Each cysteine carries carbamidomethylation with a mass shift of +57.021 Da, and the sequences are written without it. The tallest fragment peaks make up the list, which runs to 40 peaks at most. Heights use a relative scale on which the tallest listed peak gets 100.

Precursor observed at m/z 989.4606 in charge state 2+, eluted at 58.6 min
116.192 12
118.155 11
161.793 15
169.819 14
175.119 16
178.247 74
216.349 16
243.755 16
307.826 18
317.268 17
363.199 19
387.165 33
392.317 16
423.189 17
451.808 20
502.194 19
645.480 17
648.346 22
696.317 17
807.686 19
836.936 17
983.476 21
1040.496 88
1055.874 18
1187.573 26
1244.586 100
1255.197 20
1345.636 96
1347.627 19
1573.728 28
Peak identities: 175.119 y1, 363.199 y3, 648.346 y5, 983.476 y8, 1040.496 y9, 1187.573 y10, 1244.586 y11, 1345.636 y12, 387.165 b3-H2O, 502.194 b4-H2O
Candidate: EFQDLTGFGGFMWVSTR, probability 99%
Elemental formula: C91H128N22O26S; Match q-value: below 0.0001; Observed mass: 1976.907 Da; Order taken from the database: E1-L5, G10-M12, W13-V14, S15-T16

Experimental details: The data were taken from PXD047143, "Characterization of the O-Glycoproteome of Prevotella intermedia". The sample material stems from Prevotella intermedia ATCC 25611 = DSM 20706. Recorded for this sample: strain: ATCC 25611. For digestion, trypsin was used. Data acquired on Orbitrap Fusion Lumos.